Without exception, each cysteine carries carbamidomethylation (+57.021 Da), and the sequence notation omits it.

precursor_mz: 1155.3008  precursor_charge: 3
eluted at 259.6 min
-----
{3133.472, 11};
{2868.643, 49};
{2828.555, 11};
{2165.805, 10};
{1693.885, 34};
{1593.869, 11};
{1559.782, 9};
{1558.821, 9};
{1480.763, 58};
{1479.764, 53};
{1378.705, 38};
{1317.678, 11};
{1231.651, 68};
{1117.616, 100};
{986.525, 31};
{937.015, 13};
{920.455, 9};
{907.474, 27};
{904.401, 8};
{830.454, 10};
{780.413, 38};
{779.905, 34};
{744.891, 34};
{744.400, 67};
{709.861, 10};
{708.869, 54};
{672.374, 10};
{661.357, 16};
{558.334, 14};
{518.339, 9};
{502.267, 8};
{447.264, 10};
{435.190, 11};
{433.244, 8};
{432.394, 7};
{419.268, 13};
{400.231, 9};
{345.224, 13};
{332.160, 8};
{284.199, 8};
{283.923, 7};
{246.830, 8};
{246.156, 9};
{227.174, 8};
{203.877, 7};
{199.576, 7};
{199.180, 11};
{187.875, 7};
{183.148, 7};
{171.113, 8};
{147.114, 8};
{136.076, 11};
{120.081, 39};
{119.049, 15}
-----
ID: LLGYVDPLDPSFVAAVITITFNPLYWNVVAR [near certain, 99%]
Elemental formula: C167H251N37O43
Error: +6.2 ppm
Organism: Homo sapiens
Precursor neutral mass: 3462.881 Da
Fragment matches:
120.081	imm F
136.076	imm Y
171.113	int(LG)
199.180	a2
227.174	b2
246.156	y2
284.199	b3
332.160	int(PSF)
345.224	y3
419.268	a4
433.244	int(LGYV)
435.190	int(GYVD)
447.264	b4
502.267	y8-NH3 2+
558.334	y5
661.357	b6
907.474	y7
986.525	b9
1117.616	y9
1231.651	y10
1317.678	b12
1378.705	y11
1479.764	y12
1480.763	y12 isotope
1558.821	b15
1693.885	y14

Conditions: Biological source: Homo sapiens. Conditions of this sample: material: cell line; strain: TOV112DR. Digest: trypsin. Fragmentation was done with HCD.